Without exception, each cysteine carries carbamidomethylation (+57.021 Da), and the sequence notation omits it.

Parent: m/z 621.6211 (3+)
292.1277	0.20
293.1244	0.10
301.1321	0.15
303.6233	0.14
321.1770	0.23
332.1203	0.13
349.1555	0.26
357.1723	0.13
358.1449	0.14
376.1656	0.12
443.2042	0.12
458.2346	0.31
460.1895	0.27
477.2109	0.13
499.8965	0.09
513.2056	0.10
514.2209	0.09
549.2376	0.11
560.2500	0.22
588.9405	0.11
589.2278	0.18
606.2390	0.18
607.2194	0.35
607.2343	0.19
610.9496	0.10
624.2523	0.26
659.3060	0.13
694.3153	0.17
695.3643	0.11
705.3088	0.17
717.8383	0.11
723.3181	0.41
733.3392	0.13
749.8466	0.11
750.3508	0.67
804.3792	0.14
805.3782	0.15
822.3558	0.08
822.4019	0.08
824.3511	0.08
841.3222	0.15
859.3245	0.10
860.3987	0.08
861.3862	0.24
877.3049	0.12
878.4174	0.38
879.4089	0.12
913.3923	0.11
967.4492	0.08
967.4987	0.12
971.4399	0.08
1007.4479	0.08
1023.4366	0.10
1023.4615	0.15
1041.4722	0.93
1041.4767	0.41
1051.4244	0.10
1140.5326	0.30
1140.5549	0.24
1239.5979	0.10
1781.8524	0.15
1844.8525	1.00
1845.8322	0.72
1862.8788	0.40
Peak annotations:
301.1321	int. YH
321.1770	y3
332.1203	b3-NH3
349.1555	b3
458.2346	y4
460.1895	b4-NH3
477.2109	b4
560.2500	b5-CH4SO
606.2390	b5-H2O
607.2194	b5-NH3
624.2523	b5
705.3088	b6-H2O
723.3181	b6
750.3508	y6
804.3792	b7-H2O
822.4019	b7
860.3987	y7-H2O
861.3862	y7-NH3
878.4174	y7
967.4492	b8-H2O
1023.4615	y8-H2O
1041.4722	y8
1140.5326	y9
1239.5979	y10
Best match: QGYQM(+15.99)VVYQEYHSSK - confident, 99%
PTMs: oxidation on M5
Theoretical neutral mass: 1861.8305 Da
Error: +5.9 ppm
Bonds covered: 9 of 14
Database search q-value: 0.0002
Source protein: Vitellogenin-A2 (P18709)
Location: 1352-1366
Observed mass: 1861.841 Da
Residues the ladder does not order: Q1-Y3, E10-Y11, S13-K15

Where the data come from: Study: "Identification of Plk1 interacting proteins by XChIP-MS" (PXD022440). Derived from Xenopus laevis. The study asks which chromatin-bound and nuclear proteins interact with Polo-like kinase 1 during unperturbed DNA replication in Xenopus egg extracts. Sperm nuclei replicated in extract for 15 or 60 minutes were cross-linked, their chromatin was sheared, and it was immunoprecipitated with anti-Plk1 or pre-immune control serum before shotgun proteomics. Formaldehyde cross-linked nuclei, sonication, immunoprecipitation with anti-Plk1 or pre-immune serum on protein A Sepharose, short SDS-PAGE, in-gel trypsin digestion; nanoRSLC C18 75 cm, 180 min gradient, TripleTOF 4600, DDA top 20 CID. Conditions of this sample: material: chromatin immunoprecipitate from sperm nuclei replicated in egg extract; extract: formaldehyde cross-linked chromatin immunoprecipitation, in-gel tryptic digest. Enzymatic digestion was performed using trypsin. Measurements were performed with TripleTOF 4600 as the instrument.